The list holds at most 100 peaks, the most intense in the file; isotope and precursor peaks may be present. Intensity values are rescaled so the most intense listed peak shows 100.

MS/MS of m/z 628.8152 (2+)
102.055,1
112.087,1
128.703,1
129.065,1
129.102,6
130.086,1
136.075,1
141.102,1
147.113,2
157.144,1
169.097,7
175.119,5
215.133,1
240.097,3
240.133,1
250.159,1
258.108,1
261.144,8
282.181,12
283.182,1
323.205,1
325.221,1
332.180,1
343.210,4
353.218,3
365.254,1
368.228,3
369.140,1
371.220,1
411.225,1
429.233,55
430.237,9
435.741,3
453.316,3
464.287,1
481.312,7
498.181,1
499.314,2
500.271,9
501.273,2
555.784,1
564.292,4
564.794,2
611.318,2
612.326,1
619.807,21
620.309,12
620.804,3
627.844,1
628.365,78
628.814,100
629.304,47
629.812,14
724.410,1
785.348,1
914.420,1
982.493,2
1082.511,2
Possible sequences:
1. EQEELERPAR (confidence 0.99)
Mods: none
Formula: C51H85N17O20
Calculated mass: 1255.6157 Da
Mass error: +0.1 ppm
Intensity explained: 40%
Bond coverage: 7 of 9
From protein: ATP synthase F(0) complex subunit e, mitochondrial (100120143, A0A7M6UDK3)
Species: Nasonia vitripennis
Observed mass: 1255.616 Da
Identified fragments: a1 = 102.055, imm R-NH3 = 112.087, y1 = 175.119, b2-H2O = 240.097, b2 = 258.108, y3 = 343.210, b3-H2O = 369.140, y6^2+ = 371.220, y7^2+ = 435.741, b4-H2O = 498.181, y4 = 499.314, y8^2+ = 500.271, y9-NH3^2+ = 555.784, y9^2+ = 564.292, y9^2+ iso1 = 564.794, y5-NH3 = 611.318, y5-NH3 iso1 = 612.326, parent-H2O^2+ = 619.807, parent-H2O^2+ iso1 = 620.309, parent^2+ = 628.814, y6-NH3 = 724.410, b7 = 914.420, y8-NH3 = 982.493, b9 = 1082.511

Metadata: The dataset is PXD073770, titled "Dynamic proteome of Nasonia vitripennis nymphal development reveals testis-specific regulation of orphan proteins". Origin (species): Nasonia vitripennis. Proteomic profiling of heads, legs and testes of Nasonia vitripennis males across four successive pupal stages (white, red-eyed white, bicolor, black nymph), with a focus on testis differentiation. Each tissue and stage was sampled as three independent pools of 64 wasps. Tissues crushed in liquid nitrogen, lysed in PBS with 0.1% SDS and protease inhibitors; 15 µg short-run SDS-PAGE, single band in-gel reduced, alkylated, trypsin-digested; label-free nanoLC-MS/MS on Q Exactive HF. Enzyme: trypsin. The mass spectrometer was Q Exactive HF.